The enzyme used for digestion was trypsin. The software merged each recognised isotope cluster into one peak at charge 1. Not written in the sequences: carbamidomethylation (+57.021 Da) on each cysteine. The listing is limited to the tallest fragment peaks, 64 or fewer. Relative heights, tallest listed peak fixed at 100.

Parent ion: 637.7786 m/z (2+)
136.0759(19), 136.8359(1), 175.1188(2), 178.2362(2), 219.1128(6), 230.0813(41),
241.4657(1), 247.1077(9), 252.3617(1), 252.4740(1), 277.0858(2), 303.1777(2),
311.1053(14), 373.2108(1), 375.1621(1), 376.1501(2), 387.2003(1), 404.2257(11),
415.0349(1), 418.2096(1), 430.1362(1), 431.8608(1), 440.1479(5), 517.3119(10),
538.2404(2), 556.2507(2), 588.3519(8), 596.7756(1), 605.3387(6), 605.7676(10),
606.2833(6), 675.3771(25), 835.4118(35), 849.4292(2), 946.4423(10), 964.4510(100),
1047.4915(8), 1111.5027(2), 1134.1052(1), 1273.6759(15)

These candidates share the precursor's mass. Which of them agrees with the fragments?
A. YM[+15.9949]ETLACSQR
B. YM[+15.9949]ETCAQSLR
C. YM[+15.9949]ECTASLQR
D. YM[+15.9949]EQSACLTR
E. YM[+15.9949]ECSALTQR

The answer is E. b and y ions matched to peaks: 9 for A, 8 for B, 10 for C, 8 for D and 13 for E.

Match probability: 99%
Annotation: 136.0759 [imm Y]; 175.1188 [y_1]; 247.1077 [b_2-CH4SO]; 277.0858 [internal M[+15.9949]E]; 303.1777 [y_2]; 311.1053 [b_2]; 373.2108 [internal SALT]; 376.1501 [b_3-CH4SO]; 387.2003 [y_3-NH3]; 404.2257 [y_3]; 418.2096 [y_7(2+)]; 440.1479 [b_3]; 517.3119 [y_4]; 556.2507 [y_9(2+)]; 588.3519 [y_5]; 675.3771 [y_6]; 835.4118 [y_7]; 946.4423 [y_8-H2O]; 964.4510 [y_8]; 1047.4915 [y_9-CH4SO]; 1111.5027 [y_9]